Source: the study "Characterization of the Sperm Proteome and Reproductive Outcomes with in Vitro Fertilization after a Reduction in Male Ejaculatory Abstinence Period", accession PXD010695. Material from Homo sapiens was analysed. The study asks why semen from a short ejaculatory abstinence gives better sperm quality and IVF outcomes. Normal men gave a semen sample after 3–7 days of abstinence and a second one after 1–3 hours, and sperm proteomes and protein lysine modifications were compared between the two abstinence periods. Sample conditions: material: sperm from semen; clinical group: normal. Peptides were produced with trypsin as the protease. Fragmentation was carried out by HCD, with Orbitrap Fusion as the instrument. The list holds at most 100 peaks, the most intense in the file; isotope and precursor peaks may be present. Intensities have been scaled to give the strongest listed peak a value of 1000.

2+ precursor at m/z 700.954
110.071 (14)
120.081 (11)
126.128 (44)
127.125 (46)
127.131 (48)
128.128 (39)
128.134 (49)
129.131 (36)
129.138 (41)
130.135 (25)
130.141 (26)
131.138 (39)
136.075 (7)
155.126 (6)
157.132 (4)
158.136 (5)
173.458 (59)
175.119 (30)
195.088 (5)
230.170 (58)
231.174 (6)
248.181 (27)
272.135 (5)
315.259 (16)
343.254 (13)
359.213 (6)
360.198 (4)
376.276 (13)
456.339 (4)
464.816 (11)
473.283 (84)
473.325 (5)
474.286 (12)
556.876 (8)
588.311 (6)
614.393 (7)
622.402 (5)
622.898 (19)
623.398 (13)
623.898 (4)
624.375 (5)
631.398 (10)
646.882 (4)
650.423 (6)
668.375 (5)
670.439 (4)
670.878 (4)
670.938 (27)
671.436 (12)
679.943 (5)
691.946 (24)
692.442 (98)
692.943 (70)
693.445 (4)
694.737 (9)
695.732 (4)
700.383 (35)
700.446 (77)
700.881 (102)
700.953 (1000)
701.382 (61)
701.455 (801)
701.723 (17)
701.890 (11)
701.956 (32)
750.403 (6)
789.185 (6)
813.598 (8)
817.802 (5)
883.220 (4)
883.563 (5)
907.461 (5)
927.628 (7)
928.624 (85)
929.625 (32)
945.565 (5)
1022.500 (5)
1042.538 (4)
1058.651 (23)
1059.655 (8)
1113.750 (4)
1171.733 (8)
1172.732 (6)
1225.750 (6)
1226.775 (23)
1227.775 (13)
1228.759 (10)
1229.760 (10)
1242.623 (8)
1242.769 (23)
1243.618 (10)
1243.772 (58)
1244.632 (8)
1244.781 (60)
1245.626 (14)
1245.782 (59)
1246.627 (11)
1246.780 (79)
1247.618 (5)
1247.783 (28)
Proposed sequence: [+229.1629]-ILK[+229.1629]DIANR
Confidence: near certain
Next best: nothing close
Modifications: a TMT 6/10/11-plex tag on the N-terminus and a TMT 6/10/11-plex tag on K3
Elemental formula: C57[13C]8H115N15[15N]2O16
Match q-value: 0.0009
Neutral mass: 1399.893 Da
Residues whose order the peaks leave open: none
Ion assignments:
- y1, 175.119
- y3, 360.198
- y4, 473.283
- y5, 588.311
- y6, 945.565
- y7, 1058.651
- b1, 343.254
- b2, 456.339
- b3, 813.598
- b4, 928.624
- b4++, 464.816
- b6++, 556.876
- y2-NH3, 272.135
- a1, 315.259
- p-H2O++, 691.946
- p-NH3++, 692.442
- p++, 700.953
- whole tag, 230.170
- reporter, 126.128
- reporter, 127.125
- reporter, 127.131
- reporter, 128.128
- reporter, 128.134
- reporter, 129.131
- reporter, 129.138
- reporter, 130.135
- reporter, 130.141
- reporter, 131.138
- whole tag isotope, 231.174
- y4 isotope, 474.286
- p-NH3++ isotope, 692.943
- p-NH3++ 2nd isotope, 693.445
- p++ isotope, 701.455
- p++ 2nd isotope, 701.956
- b4 isotope, 929.625
- y7 isotope, 1059.655